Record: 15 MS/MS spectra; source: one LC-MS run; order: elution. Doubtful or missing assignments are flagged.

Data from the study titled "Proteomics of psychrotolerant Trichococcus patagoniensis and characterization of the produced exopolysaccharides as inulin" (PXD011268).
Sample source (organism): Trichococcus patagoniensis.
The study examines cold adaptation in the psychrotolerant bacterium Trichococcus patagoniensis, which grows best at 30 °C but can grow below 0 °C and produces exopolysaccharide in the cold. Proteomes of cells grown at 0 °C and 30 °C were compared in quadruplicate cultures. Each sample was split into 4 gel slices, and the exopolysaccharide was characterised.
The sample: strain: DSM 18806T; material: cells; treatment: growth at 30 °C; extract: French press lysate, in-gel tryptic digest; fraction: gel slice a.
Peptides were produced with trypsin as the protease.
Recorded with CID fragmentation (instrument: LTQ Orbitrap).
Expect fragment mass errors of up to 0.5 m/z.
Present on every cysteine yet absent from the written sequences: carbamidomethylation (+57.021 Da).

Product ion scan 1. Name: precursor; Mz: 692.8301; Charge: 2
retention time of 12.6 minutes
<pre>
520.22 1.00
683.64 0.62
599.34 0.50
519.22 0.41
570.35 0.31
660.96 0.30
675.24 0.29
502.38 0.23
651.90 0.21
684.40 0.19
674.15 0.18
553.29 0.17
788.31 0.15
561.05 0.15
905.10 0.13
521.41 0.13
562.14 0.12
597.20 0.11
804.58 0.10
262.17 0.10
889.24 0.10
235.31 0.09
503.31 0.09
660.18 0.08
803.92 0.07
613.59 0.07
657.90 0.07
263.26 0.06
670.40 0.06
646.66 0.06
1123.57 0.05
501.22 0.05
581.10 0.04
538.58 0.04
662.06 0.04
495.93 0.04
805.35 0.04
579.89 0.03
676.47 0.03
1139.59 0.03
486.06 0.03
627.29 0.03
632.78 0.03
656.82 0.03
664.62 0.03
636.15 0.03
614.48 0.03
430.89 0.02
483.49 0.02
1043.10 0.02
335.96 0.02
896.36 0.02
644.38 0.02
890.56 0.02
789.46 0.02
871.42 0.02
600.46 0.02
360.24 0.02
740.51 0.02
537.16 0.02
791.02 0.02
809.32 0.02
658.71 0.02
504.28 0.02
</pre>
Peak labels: 360.24 is y3 +GQR, 788.31 is y7, 889.24 is y8 +T, 1123.57 is y10 +PH, 262.17 is b2 +M(+15.99)N, 597.20 is b5 +PHT, 674.15 is y6-NH3, 871.42 is y8-H2O, 553.29 is y10-H2O²⁺, 896.36 is a8, 683.64 is p-H2O²⁺, 789.46 is y7+i
Candidate peptides:
  M(+15.99)NPHTPMVTGQR | 85%
Modifications: oxidation on M1; Molecular formula: C56H93N19O18S2; Theoretical neutral mass: 1383.6387 Da; Backbone bonds with an ion: 4 of 11; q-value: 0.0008; Observed mass: 1383.646 Da; Residues the ladder does not order: M1-N2, P3-H4, P6-T9, G10-R12

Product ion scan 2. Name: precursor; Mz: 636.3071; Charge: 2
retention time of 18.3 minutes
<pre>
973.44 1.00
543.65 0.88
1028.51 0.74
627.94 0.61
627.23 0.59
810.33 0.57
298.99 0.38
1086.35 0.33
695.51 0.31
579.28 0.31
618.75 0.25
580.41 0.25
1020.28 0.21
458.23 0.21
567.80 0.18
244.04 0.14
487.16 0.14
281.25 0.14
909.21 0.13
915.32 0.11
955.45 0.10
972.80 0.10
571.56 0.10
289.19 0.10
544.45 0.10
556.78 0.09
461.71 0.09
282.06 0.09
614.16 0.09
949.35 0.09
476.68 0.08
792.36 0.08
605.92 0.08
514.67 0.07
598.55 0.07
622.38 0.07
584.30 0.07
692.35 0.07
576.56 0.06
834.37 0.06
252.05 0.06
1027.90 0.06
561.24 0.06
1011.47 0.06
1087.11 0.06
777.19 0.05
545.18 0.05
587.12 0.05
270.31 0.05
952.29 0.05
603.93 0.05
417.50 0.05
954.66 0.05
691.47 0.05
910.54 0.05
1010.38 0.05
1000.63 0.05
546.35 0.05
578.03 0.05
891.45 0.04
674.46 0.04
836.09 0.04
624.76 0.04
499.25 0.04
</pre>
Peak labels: 289.19 is y3 +GGR, 695.51 is y6 +DYK, 810.33 is y7 +D, 973.44 is y8 +Y, 487.16 is y8²⁺, 1086.35 is y9 +L, 543.65 is y9²⁺, 579.28 is y10²⁺ +A, 298.99 is b3 +NAL, 692.35 is b6 +YDD, 792.36 is y7-H2O, 281.25 is b3-H2O, 955.45 is y8-H2O or a8, 627.23 is p-H2O²⁺
Candidate peptides:
  NALYDDYKGGR | 99%
Modifications: none; Molecular formula: C55H82N16O19; Theoretical neutral mass: 1270.5942 Da; Backbone bonds with an ion: 7 of 10; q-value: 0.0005; Observed mass: 1270.600 Da; Residues the ladder does not order: Y7-K8, G9-R11

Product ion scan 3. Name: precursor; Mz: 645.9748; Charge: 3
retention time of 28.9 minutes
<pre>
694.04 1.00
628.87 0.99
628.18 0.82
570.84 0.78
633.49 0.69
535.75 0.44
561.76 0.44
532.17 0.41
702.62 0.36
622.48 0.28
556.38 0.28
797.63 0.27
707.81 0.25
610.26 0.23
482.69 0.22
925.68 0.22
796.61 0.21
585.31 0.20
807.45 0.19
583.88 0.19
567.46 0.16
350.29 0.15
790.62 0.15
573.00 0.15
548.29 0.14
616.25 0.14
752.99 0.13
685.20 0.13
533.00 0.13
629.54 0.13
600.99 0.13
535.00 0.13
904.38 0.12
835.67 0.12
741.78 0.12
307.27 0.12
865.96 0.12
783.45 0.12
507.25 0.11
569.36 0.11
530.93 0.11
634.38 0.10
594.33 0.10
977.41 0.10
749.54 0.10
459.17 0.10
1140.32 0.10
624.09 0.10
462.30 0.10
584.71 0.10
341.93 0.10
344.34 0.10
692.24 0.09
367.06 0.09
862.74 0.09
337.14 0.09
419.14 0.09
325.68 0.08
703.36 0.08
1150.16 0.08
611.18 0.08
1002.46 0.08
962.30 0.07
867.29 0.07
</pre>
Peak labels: 1140.32 is y9, 570.84 is y9²⁺, 628.18 is y10²⁺ or b10²⁺
Candidate peptides:
  EYILYNEDTNEYLTR | 80%
Observed mass: 1934.903 Da

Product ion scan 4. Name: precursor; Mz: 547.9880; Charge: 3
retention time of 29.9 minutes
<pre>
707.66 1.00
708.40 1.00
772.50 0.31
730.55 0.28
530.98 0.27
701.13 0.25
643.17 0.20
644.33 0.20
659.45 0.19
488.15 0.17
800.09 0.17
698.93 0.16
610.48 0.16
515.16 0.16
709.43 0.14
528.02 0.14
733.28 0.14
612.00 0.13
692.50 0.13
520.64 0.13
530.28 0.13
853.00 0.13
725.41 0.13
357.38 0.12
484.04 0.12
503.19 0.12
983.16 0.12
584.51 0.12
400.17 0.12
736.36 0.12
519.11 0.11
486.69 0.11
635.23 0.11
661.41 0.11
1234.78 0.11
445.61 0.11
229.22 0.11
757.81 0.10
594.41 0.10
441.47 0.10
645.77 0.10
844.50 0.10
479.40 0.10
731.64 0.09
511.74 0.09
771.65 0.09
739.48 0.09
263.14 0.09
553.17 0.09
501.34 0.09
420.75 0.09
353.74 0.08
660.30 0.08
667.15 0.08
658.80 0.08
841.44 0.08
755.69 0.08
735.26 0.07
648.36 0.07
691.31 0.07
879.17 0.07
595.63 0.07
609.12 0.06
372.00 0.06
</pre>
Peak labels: 659.45 is y6, 730.55 is y7 +A, 707.66 is y13²⁺, 515.16 is y14³⁺ +K, 400.17 is b7²⁺, 635.23 is b12²⁺ or y12-NH3²⁺, 698.93 is b13²⁺ or y13-H2O²⁺, 660.30 is y6+i, 731.64 is y7+i
Candidate peptides:
  VKEVEDVLAIGDKVK | 99%
Modifications: none; Molecular formula: C73H128N18O24; Theoretical neutral mass: 1640.9349 Da; Backbone bonds with an ion: 5 of 14; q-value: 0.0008; Observed mass: 1640.942 Da; Residues the ladder does not order: E3-V7, I10-K15

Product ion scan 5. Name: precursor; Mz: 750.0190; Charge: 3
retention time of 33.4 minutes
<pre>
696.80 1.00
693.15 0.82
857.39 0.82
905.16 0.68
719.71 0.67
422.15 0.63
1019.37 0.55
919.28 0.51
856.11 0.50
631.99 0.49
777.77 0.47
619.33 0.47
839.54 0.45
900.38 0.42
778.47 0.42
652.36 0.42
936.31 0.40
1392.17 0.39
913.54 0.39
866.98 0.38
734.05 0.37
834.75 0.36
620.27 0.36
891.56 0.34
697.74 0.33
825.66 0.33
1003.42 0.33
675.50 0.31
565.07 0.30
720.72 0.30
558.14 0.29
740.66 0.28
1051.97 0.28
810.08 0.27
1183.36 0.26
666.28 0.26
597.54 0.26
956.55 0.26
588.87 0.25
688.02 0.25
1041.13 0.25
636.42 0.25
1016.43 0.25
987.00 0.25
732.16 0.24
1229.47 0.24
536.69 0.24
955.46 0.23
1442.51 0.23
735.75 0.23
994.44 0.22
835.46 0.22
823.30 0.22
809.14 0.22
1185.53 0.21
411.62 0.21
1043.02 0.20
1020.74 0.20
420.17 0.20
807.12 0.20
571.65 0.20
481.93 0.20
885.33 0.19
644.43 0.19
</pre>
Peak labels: 422.15 is y3 +CDK, 693.15 is y6 +GTI, 856.11 is y7 +Y, 558.14 is y9²⁺ +EE, 1229.47 is y10 +D, 1019.37 is b8, 631.99 is b10²⁺ +DE, 696.80 is b11²⁺ +E, 778.47 is b12²⁺ +Y, 807.12 is b13²⁺ +G, 857.39 is b14²⁺ +T, 994.44 is b16²⁺ +IC
Candidate peptides:
  IYREWGLTDEEYGTICDK | 99%
Modifications: only the fixed ones; Molecular formula: C99H146N24O34S; Theoretical neutral mass: 2247.0154 Da; Backbone bonds with an ion: 9 of 17; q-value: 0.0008; Observed mass: 2247.035 Da; Residues the ladder does not order: I1-T8, D17-K18

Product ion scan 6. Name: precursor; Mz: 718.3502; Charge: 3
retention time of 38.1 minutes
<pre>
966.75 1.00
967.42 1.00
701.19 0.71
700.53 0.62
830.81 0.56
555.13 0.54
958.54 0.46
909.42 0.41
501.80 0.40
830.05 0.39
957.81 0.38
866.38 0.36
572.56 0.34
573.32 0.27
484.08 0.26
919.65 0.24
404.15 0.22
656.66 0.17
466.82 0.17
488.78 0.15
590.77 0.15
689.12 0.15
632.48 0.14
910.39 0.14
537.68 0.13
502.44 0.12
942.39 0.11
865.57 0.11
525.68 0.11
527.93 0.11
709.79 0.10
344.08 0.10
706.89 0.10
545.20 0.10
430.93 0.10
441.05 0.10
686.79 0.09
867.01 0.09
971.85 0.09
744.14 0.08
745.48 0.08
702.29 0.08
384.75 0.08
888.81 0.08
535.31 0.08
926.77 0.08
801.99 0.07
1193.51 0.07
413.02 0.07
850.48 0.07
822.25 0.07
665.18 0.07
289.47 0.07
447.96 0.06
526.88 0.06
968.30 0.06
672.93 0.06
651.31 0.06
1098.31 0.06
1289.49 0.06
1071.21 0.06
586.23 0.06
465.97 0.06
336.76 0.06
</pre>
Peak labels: 958.54 is y8, 572.56 is y10²⁺ +DA, 745.48 is y13²⁺ +FVV, 801.99 is y14²⁺ +I, 830.81 is y15²⁺ +G, 866.38 is y16²⁺ +A, 909.42 is y17²⁺ +S, 966.75 is y18²⁺ +D
Candidate peptides:
  GYDSAGIFVVDAENQGHVFK | 90%
Modifications: none; Molecular formula: C97H141N25O31; Theoretical neutral mass: 2152.0225 Da; Backbone bonds with an ion: 8 of 19; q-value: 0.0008; Observed mass: 2152.029 Da; Residues the ladder does not order: G1-Y2, F8-V10, D11-A12, E13-K20

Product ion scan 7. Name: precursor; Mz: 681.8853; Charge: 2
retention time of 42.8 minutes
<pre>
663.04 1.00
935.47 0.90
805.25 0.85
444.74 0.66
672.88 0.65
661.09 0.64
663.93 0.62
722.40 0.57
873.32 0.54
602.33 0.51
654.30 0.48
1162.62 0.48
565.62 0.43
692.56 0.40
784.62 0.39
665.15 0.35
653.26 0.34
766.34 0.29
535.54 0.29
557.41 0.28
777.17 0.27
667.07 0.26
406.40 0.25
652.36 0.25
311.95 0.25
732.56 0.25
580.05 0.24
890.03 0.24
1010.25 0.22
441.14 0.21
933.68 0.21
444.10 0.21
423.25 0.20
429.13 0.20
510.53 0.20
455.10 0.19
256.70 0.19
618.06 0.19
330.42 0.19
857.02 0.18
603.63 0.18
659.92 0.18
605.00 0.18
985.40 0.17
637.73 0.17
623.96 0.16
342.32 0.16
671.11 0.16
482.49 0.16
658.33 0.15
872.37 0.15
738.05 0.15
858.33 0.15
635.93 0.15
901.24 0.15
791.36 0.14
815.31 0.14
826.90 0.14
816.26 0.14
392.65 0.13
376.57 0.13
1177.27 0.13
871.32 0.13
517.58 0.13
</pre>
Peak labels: 444.10 is y4, 692.56 is y6 +FT, 805.25 is y7 +L, 510.53 is y9²⁺ +TI, 653.26 is b6-H2O, 672.88 is p-H2O²⁺
Candidate peptides:
  IDDTILFTPLSK | 90%
Modifications: none; Molecular formula: C63H103N13O20; Theoretical neutral mass: 1361.7442 Da; Backbone bonds with an ion: 4 of 11; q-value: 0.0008; Observed mass: 1361.756 Da; Residues the ladder does not order: I1-D3, T4-I5, F7-T8, P9-K12

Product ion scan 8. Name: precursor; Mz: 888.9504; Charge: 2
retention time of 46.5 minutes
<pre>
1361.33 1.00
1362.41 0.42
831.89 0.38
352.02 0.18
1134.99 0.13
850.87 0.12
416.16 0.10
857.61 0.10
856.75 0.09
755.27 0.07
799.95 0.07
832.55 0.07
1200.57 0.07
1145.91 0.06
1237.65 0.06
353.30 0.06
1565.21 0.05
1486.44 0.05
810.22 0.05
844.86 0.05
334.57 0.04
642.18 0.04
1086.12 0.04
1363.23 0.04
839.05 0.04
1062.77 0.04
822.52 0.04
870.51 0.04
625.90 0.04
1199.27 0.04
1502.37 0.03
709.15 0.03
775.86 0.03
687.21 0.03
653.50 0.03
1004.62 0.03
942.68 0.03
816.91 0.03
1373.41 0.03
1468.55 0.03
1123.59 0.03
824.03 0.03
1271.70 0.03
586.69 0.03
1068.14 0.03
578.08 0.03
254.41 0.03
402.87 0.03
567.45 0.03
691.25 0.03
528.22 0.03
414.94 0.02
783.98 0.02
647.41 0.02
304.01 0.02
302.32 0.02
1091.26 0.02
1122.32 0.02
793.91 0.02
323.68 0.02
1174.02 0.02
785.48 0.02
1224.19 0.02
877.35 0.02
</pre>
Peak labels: 691.25 is y7, 1361.33 is y13, 831.89 is y16²⁺ +PGM(+15.99), 416.16 is b5, 642.18 is b7 +PE, 1086.12 is b11, 1373.41 is b14 +SSI, 1486.44 is b15 +I, 1068.14 is b11-H2O, 1468.55 is b15-H2O, 1362.41 is y13+i
Candidate peptides:
  GGPGM(+15.99)PEMLSLSSIISGK | 95%
Modifications: oxidation on M5; Molecular formula: C75H129N19O26S2; Theoretical neutral mass: 1775.8798 Da; Backbone bonds with an ion: 6 of 17; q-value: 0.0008; Observed mass: 1775.886 Da; Residues the ladder does not order: P3-M5, P6-E7, M8-L11, S12-I14, S16-K18

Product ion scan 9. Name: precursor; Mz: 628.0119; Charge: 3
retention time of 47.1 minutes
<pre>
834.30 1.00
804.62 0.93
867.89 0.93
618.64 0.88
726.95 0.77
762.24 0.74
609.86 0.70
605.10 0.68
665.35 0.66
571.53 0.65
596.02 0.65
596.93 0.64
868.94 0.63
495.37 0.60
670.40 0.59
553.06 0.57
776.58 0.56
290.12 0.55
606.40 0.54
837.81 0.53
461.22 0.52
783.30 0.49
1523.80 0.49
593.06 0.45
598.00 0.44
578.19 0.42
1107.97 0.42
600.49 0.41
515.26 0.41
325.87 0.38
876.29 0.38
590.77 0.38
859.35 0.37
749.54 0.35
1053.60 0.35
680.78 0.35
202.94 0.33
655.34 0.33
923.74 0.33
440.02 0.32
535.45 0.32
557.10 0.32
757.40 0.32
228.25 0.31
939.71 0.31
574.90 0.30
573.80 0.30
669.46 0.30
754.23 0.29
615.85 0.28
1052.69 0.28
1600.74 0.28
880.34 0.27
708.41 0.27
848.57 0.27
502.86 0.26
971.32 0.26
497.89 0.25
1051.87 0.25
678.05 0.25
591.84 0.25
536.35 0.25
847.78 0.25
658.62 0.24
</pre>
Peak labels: 578.19 is y10²⁺, 665.35 is y12²⁺ +SS, 834.30 is y15²⁺ +PLQ, 553.06 is b5, 670.40 is b12²⁺, 726.95 is b13²⁺ +L, 1523.80 is b14 +A, 762.24 is b14²⁺
Candidate peptides:
  LTPLQSSFGFNM(+15.99)LAIVK | 90%
Modifications: oxidation on M12; Molecular formula: C87H140N20O24S; Theoretical neutral mass: 1881.0070 Da; Backbone bonds with an ion: 6 of 16; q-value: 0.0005; Observed mass: 1881.014 Da; Residues the ladder does not order: L1-T2, P3-Q5, F8-M12, I15-K17

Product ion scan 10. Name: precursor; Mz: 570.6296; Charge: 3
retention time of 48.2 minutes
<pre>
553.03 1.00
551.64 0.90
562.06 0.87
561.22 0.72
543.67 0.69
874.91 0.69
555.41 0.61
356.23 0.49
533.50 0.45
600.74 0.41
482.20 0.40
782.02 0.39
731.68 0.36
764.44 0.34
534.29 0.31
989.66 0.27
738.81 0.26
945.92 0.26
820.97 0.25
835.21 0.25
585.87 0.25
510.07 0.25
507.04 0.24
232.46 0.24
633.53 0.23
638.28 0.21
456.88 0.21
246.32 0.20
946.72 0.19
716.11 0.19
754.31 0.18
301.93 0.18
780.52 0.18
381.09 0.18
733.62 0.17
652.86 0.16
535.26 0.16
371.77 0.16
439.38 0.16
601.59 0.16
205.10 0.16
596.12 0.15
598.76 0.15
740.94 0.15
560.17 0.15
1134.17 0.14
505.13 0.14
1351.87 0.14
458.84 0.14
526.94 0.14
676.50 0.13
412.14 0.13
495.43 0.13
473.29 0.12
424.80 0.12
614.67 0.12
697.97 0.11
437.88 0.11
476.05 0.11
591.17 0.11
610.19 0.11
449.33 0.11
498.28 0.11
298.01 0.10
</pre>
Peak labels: 764.44 is y6, 835.21 is y7 +A, 1134.17 is y10 +IDA, 874.91 is b8, 437.88 is b8²⁺, 945.92 is b9 +A, 473.29 is b9²⁺, 555.41 is b10²⁺ +Y, 676.50 is b12²⁺ +LE, 782.02 is b14²⁺ or y14²⁺, 946.72 is b9+i
Candidate peptides:
  M(+15.99)LGEEIDAAYLELVK | 90%
Modifications: oxidation on M1; Molecular formula: C76H124N16O26S; Theoretical neutral mass: 1708.8593 Da; Backbone bonds with an ion: 5 of 14; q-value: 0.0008; Observed mass: 1708.867 Da; Residues the ladder does not order: M1-E5, I6-A8, L11-E12, L13-K15

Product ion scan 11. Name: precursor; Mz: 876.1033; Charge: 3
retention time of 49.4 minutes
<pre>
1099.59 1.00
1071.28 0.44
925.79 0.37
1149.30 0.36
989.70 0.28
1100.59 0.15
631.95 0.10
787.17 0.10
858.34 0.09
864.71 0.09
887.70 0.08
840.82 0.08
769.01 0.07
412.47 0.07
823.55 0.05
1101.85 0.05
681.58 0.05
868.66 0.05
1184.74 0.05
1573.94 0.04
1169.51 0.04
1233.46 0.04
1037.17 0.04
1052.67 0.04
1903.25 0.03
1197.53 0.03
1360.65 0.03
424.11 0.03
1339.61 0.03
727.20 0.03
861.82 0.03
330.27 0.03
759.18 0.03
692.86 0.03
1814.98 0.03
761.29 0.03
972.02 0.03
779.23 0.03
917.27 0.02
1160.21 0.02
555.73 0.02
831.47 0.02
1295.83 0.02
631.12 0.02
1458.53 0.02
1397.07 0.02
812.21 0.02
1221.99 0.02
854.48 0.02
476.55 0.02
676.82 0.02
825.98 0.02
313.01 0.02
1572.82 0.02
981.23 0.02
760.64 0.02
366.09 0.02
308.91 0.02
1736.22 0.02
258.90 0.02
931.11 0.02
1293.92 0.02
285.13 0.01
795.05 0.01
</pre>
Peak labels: 1360.65 is y12, 1572.82 is y14 +PD, 787.17 is y14²⁺, 868.66 is y15²⁺ +Y, 925.79 is y16²⁺ +N, 989.70 is y17²⁺ +Q, 1071.28 is y18²⁺ +Y, 1099.59 is y19²⁺ +G, 1149.30 is y20²⁺ +V, 1184.74 is y21²⁺ +A, 330.27 is b4, 1169.51 is b21²⁺, 831.47 is b16-H2O²⁺
Candidate peptides:
  GSNAVGYQNYPDNGLEEFIRLAAK | 90%
Modifications: none; Molecular formula: C116H176N32O38; Theoretical neutral mass: 2625.2823 Da; Backbone bonds with an ion: 10 of 23; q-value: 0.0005; Observed mass: 2625.288 Da; Residues the ladder does not order: G1-N3, P11-D12, N13-L21, A22-K24

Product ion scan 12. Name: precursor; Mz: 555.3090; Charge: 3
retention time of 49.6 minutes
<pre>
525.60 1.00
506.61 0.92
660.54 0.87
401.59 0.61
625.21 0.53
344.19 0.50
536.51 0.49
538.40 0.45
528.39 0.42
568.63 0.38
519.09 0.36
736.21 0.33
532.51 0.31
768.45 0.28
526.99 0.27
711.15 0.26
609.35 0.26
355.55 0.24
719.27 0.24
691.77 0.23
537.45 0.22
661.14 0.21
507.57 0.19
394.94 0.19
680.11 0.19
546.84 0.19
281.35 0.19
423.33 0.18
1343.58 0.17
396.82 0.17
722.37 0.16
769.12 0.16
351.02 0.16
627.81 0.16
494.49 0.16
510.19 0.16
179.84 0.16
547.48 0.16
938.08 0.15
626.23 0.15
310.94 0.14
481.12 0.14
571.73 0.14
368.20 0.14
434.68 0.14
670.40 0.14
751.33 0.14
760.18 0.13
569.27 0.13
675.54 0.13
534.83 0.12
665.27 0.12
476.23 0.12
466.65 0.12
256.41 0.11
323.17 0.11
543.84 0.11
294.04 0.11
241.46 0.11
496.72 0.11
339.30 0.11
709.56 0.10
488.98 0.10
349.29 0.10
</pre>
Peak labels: 538.40 is y4, 609.35 is y5 +A, 568.63 is y10²⁺, 625.21 is y11²⁺ +L, 661.14 is y12²⁺ +A, 344.19 is b4, 680.11 is b14-H2O²⁺, 528.39 is b6 or b11²⁺, 768.45 is y14²⁺ or b8-H2O
Candidate peptides:
  AGNTALEEVAVALHIR | 90%
Modifications: none; Molecular formula: C72H122N22O23; Theoretical neutral mass: 1662.9053 Da; Backbone bonds with an ion: 5 of 15; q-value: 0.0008; Observed mass: 1662.905 Da; Residues the ladder does not order: A1-T4, E7-V11, L13-R16

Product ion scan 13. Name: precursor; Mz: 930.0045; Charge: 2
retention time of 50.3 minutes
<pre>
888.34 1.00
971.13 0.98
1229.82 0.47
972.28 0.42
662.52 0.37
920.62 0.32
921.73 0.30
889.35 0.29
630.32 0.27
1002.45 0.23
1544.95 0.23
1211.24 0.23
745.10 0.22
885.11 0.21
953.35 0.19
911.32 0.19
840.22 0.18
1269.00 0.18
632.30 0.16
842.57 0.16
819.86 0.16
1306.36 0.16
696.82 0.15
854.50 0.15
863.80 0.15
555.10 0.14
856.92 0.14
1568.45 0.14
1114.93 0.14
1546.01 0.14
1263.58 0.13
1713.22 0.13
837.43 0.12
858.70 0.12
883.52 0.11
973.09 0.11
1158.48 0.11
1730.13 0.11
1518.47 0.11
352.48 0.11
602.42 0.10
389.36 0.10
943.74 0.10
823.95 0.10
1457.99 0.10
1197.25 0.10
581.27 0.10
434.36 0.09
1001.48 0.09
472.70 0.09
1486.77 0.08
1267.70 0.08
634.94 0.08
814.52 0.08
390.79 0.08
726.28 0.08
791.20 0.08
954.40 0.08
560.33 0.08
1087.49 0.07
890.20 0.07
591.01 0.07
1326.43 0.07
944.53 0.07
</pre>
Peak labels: 662.52 is y6, 791.20 is y7 +E, 888.34 is y8 +P, 1001.48 is y9 +L, 1114.93 is y10 +L, 1229.82 is y11 +D, 1457.99 is y13 +LD, 1544.95 is y14 +S, 837.43 is y15²⁺ +E, 630.32 is b6, 858.70 is b8 +DL, 634.94 is b12²⁺, 1486.77 is b14 +FA, 602.42 is a6, 920.62 is p-H2O²⁺, 889.35 is y8+i, 1546.01 is y14+i
Candidate peptides:
  KGESLDDLLPEAFAVVR | 99%
Modifications: none; Molecular formula: C83H135N21O27; Theoretical neutral mass: 1857.9836 Da; Backbone bonds with an ion: 11 of 16; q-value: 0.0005; Observed mass: 1857.994 Da; Residues the ladder does not order: K1-G2, L5-D6, F13-A14, V15-R17

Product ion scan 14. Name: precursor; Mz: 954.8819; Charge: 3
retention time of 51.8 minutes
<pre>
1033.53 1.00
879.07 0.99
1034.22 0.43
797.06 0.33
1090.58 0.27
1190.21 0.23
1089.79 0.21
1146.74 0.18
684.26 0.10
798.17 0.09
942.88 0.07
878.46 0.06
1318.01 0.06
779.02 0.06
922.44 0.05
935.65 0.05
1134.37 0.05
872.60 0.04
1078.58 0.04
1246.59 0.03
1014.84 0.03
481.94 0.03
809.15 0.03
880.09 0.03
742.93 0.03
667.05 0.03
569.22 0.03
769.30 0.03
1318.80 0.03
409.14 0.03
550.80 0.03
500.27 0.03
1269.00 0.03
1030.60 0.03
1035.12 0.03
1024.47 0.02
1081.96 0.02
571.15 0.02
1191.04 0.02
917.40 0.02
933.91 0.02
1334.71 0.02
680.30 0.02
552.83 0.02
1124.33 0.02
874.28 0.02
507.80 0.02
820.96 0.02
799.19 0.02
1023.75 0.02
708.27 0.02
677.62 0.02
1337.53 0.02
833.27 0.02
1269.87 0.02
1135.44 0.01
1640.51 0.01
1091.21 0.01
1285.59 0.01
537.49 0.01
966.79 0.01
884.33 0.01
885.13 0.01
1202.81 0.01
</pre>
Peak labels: 481.94 is y13³⁺, 878.46 is y16²⁺ +DPT, 935.65 is y17²⁺ +N, 1033.53 is y19²⁺ +PV, 1146.74 is y21²⁺ +LI, 1190.21 is y22²⁺ +S, 1318.01 is y25²⁺ +PSA, 571.15 is b6, 684.26 is b7 +L, 1089.79 is b11-H2O or y20²⁺
Candidate peptides:
  VEPSASLIPVNDPTLLWINSGVATLKK | 90%
Modifications: none; Molecular formula: C131H216N32O39; Theoretical neutral mass: 2861.5902 Da; Backbone bonds with an ion: 8 of 26; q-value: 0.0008; Observed mass: 2861.624 Da; Residues the ladder does not order: V1-E2, P3-A5, P9-V10, D12-T14, L15-K27

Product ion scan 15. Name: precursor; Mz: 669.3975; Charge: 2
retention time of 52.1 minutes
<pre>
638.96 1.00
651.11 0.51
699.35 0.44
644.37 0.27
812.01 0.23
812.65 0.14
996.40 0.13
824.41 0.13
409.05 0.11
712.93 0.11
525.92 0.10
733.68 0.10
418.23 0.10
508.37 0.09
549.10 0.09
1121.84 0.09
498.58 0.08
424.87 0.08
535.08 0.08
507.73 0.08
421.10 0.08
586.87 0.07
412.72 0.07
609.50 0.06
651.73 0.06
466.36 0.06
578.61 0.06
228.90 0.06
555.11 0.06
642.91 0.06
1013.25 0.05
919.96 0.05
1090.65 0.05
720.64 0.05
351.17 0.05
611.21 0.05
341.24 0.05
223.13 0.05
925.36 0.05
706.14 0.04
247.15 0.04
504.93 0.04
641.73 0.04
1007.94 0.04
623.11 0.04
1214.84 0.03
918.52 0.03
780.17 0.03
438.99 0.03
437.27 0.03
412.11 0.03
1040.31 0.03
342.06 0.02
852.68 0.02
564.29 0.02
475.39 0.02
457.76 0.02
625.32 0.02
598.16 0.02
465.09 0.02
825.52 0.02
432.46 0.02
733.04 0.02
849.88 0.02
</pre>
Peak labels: 418.23 is y3 +NER, 699.35 is y6 +PAI, 812.01 is y7 +L, 925.36 is y8 +L, 996.40 is y9 +A, 498.58 is y9²⁺, 228.90 is b2 +DL, 525.92 is b5 +LAL, 638.96 is b6 +L, 508.37 is b5-H2O
Candidate peptides:
  DLLALLPAINER | 98%
Modifications: none; Molecular formula: C60H104N16O18; Theoretical neutral mass: 1336.7715 Da; Backbone bonds with an ion: 6 of 11; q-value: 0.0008; Observed mass: 1336.780 Da; Residues the ladder does not order: D1-L2, P7-I9, N10-R12